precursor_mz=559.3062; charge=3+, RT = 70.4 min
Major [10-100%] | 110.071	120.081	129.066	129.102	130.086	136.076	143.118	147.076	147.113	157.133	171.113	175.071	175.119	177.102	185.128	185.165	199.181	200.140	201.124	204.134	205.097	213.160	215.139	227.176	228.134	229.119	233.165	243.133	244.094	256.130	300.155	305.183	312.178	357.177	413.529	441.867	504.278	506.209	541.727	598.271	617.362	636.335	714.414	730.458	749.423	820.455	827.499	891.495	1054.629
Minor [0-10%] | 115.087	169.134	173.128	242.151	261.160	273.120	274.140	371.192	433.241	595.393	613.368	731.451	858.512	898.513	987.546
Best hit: GFVTNGLEQIIAQGTK - very high
Elemental formula: C74H122N20O24 | Error: +1.6 ppm | Matched intensity: 31% | Cleavages seen: 8 of 15 | Neutral mass: 1674.897 Da | Order not fixed by the main ion series: G1-F2, V3-L7, Q9-I10, G14-T15
Peak annotations: 147.113 y1 | 305.183 y3 | 433.241 y4 | 504.278 y5 | 617.362 y6 | 858.512 y8 | 987.546 y9 | 205.097 b2 | 129.102 y1-H2O | 130.086 y1-NH3 | 177.102 a2 | 273.120 int TNG | 300.155 int GLE | 371.192 int LEQ | 120.081 imm F

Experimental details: Peptides were produced with trypsin as the protease. Spectra were acquired by HCD fragmentation; the instrument was Orbitrap Exploris 480.